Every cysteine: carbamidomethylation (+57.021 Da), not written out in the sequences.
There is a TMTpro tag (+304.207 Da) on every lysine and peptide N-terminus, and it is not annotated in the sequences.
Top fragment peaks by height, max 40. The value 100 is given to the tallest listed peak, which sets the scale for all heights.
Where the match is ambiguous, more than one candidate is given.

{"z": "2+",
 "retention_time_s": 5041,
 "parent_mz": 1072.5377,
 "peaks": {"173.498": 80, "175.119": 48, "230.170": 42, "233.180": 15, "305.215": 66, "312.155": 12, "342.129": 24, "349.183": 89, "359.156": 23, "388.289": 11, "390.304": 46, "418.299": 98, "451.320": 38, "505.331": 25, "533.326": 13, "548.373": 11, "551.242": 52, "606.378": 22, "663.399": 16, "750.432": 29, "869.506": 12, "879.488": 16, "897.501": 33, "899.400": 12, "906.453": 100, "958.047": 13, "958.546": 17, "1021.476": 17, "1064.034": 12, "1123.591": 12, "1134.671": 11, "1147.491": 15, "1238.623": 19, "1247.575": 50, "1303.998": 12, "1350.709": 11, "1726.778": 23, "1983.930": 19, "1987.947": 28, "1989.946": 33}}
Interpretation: LSTGSFPEDLLESDSSR [0.99]
Chemical formula: C85[13C]7H147N21[15N]2O35
Calculated monoisotopic mass: 2143.0605 Da
Error: +0.1 ppm
Intensity explained: 66%
Bond coverage: 11 of 16
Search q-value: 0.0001
Source protein: Rho guanine nucleotide exchange factor 11 (Arhgef11, Q9ES67)
Residues: 596-612
Taxon: Rattus norvegicus
Stretches of unproven order: P7-E8, L10-E12, S13-D14
Peak identities: 175.119 [y1], 305.215 [tag ion], 342.129 [int(PED)], 349.183 [y3], 390.304 [a1], 418.299 [b1], 505.331 [b2], 551.242 [y5], 606.378 [b3], 663.399 [b4], 750.432 [b5], 869.506 [a6], 879.488 [b6-18], 897.501 [b6], 906.453 [y8], 1021.476 [y9], 1064.034 [parent-17^2+], 1123.591 [b8], 1238.623 [b9], 1247.575 [y11], 1726.778 [y16]

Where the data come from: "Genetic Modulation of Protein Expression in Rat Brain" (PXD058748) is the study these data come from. The sample material stems from Rattus norvegicus. Recorded for this sample: material: whole brain. Digest: trypsin. Spectra were acquired by HCD fragmentation; the instrument was Orbitrap Fusion.